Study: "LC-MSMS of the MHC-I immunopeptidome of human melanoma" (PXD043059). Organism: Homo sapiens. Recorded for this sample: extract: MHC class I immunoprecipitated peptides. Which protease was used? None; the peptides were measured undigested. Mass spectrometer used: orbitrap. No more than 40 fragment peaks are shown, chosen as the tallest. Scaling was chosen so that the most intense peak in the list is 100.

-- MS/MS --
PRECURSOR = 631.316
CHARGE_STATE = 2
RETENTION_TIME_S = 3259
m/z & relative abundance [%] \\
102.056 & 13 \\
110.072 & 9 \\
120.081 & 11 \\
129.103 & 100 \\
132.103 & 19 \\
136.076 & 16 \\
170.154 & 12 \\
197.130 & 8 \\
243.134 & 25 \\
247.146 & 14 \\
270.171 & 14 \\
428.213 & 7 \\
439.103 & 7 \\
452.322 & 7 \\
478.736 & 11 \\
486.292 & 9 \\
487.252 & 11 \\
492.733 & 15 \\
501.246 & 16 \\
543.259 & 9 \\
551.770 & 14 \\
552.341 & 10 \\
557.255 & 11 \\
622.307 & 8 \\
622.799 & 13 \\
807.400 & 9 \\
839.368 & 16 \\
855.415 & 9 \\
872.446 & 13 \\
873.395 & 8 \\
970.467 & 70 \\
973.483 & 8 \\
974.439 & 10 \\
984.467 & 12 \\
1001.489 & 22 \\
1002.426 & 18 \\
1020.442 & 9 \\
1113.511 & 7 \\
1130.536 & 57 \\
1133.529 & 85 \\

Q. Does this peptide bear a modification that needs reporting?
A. None.

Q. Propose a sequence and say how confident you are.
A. KYYRFNEEL, 0.99

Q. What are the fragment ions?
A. 132.103 -> y1, 807.400 -> y6, 970.467 -> y7, 1133.529 -> y8, 872.446 -> b6, 1001.489 -> b7, 501.246 -> b7^2, 1130.536 -> b8, 243.134 -> y2-H2O, 855.415 -> b6-NH3, 428.213 -> b6-NH3^2, 984.467 -> b7-NH3, 492.733 -> b7-NH3^2, 1113.511 -> b8-NH3, 557.255 -> b8-NH3^2, 622.307 -> p-H2O^2, 622.799 -> p-NH3^2, 102.056 -> immonium E, 120.081 -> immonium F, 136.076 -> immonium Y

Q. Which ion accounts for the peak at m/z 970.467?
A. The ion y7 gives the peak at m/z 970.467; it corresponds to the last 7 residues (YRFNEEL), charge 1+.

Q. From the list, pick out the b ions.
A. b6, b7 and b8.

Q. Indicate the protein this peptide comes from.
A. Matrix metalloproteinase-14 (MMP14, P50281), residues 434 to 442.

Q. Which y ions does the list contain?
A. y1, y6, y7 and y8.